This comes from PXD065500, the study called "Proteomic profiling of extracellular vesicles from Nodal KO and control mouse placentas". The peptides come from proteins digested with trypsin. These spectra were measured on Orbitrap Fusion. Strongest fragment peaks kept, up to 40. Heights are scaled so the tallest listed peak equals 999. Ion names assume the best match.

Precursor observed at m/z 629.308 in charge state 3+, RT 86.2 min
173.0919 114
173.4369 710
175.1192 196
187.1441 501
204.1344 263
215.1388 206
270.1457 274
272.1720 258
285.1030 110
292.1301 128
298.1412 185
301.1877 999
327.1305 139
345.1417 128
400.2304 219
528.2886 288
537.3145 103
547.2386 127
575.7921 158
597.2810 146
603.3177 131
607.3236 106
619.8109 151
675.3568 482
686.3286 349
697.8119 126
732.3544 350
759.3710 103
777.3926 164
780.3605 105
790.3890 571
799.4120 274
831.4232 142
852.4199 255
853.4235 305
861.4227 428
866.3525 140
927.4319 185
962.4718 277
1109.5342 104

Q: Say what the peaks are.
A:
175.1192 y1 +R
272.1720 y2 +P
400.2304 y3 +Q
528.2886 y4 +Q
675.3568 y5 +F
790.3890 y6 +D
861.4227 y7 +A
962.4718 y8 +T
1109.5342 y9 +F
215.1388 b2 +TL
759.3710 b7-H2O
187.1441 a2

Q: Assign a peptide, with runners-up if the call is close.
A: TLYQAEAFTADFQQPR - confident, 99%